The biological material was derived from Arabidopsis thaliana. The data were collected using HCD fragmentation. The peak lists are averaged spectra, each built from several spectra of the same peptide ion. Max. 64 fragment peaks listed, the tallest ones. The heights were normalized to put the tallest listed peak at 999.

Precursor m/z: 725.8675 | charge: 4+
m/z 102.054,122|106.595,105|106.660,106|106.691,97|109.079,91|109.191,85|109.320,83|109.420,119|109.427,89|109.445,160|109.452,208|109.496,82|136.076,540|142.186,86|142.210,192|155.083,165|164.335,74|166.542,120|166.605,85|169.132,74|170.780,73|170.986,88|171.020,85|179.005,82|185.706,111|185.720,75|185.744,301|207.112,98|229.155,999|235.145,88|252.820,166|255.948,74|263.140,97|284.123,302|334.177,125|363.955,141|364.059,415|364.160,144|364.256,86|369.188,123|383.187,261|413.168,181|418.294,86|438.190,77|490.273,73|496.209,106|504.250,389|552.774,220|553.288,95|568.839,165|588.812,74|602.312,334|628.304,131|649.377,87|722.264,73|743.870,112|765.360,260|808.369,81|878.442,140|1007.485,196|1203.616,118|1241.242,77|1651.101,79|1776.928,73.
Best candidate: [iTRAQ8plex]-C[Carbamidomethyl]YHIEPVPGEETQFIAYVAYPL [0.90]
Chemical formula: C129[13C]7H198N29[15N]O38S | Calculated mass: 2899.4409 Da | Intensity explained: 46% | From protein: Ribulose bisphosphate carboxylase large chain (rbcL, O03042) | Protein's organism: Arabidopsis thaliana | Stretches of unproven order: C1-Y2, P8-E10, T12-Y20, P21-L22
Annotation:
102.05: imm. E
136.08: imm. Y
229.16: y2+
284.12: internal-PGE
334.18: internal-AYV
383.19: b3++
413.17: internal-PGEE
504.25: b5++
552.77: b6++
602.31: b7++
628.30: b2+
743.87: b10++
765.36: b3+
808.37: b11++
878.44: b4+
1007.49: b5+
1203.62: b7+